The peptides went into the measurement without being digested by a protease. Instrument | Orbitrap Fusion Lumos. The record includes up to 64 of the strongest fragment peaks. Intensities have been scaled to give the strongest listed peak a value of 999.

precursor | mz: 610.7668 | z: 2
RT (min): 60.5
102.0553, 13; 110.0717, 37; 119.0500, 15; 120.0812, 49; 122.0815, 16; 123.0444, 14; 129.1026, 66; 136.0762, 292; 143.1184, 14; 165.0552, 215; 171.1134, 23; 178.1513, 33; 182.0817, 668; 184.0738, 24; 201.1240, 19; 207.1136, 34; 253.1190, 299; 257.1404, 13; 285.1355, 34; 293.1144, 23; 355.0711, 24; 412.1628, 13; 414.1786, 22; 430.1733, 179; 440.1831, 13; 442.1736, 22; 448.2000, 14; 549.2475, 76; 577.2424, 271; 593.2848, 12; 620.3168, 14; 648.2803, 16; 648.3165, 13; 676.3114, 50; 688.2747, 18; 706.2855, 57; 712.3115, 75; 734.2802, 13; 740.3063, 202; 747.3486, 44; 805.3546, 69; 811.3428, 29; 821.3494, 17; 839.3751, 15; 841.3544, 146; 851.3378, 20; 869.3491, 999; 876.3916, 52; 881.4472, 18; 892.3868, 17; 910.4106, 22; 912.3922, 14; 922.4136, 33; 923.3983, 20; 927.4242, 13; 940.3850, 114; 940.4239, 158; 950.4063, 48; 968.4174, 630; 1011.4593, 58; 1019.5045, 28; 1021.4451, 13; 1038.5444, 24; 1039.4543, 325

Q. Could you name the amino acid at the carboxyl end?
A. The residue is tyrosine (Y).

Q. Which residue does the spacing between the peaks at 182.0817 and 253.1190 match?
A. The match is alanine (A): gap 71.0373, residue mass 71.0371.

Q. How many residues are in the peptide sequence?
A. The peptide has 9 residues.

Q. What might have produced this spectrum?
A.
1. YEHFYEVAY - 99%

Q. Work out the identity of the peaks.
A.
- immonium E, 102.0553
- immonium H, 110.0717
- immonium F, 120.0812
- immonium Y, 136.0762
- int. VA-28, 143.1184
- int. VA, 171.1134
- y1, 182.0817
- y2, 253.1190
- int. HF-28, 257.1404
- int. HF, 285.1355
- b2, 293.1144
- b3-18, 412.1628
- int. EHF, 414.1786
- b3, 430.1733
- int. FYE, 440.1831
- int. HFY, 448.2000
- a4, 549.2475
- b4, 577.2424
- a5, 712.3115
- b5, 740.3063
- a6, 841.3544
- b6-18, 851.3378
- b6, 869.3491
- y7-18, 910.4106
- a7, 940.4239
- b7-18, 950.4063
- b7, 968.4174
- a8, 1011.4593
- b8-18, 1021.4451
- b8, 1039.4543

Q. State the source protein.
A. Nardilysin (NRDC, O43847), residues 515 to 523.

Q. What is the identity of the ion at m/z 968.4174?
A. m/z 968.4174 is due to b7, that is, the first 7 residues (YEHFYEV), charge 1+.